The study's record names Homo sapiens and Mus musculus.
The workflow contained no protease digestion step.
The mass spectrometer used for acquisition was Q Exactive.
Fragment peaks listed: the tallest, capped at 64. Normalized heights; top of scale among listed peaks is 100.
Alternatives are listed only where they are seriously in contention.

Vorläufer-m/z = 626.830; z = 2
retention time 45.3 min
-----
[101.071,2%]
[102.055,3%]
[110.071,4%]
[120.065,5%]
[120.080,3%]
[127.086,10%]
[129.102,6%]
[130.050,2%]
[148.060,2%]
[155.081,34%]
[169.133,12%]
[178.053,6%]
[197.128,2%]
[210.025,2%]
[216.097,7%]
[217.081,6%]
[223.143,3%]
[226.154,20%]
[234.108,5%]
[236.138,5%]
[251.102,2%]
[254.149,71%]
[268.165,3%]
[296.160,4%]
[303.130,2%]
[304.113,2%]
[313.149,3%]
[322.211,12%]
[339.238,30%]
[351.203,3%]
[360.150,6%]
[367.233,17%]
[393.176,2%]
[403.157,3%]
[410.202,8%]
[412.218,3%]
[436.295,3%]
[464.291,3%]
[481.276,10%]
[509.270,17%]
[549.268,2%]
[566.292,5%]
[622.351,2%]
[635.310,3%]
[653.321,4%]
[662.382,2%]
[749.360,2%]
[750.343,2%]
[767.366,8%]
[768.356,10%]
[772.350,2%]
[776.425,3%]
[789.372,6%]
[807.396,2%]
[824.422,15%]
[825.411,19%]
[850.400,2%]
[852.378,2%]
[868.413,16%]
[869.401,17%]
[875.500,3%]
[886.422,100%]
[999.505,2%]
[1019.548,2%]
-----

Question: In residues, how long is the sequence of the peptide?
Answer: Its length is 13 residues.

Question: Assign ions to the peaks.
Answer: 102.055 -> y1-H2O; 120.065 -> y1; 127.086 -> a2; 155.081 -> b2; 169.133 -> internal-PV-CO; 197.128 -> internal-PV; 216.097 -> y2-H2O; 217.081 -> y2-NH3; 226.154 -> a3; 234.108 -> y2; 236.138 -> b3-H2O; 254.149 -> b3; 296.160 -> internal-PPT; 303.130 -> y3-H2O; 304.113 -> y3-NH3; 313.149 -> internal-PTN; 339.238 -> a4; 360.150 -> y4-H2O; 367.233 -> b4; 410.202 -> internal-PPTN; 412.218 -> internal-PTNV; 509.270 -> internal-PPTNV; 566.292 -> internal-PPTNVG; 662.382 -> b7; 772.350 -> y8-NH3; 776.425 -> b8; 789.372 -> y8; 868.413 -> y9-H2O; 869.401 -> y9-NH3; 875.500 -> b9; 886.422 -> y9; 999.505 -> y10; 1019.548 -> b11

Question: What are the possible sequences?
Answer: GPVLPPTNVGSNT, probability 99%

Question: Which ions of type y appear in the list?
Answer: y1, y2, y8, y9 and y10.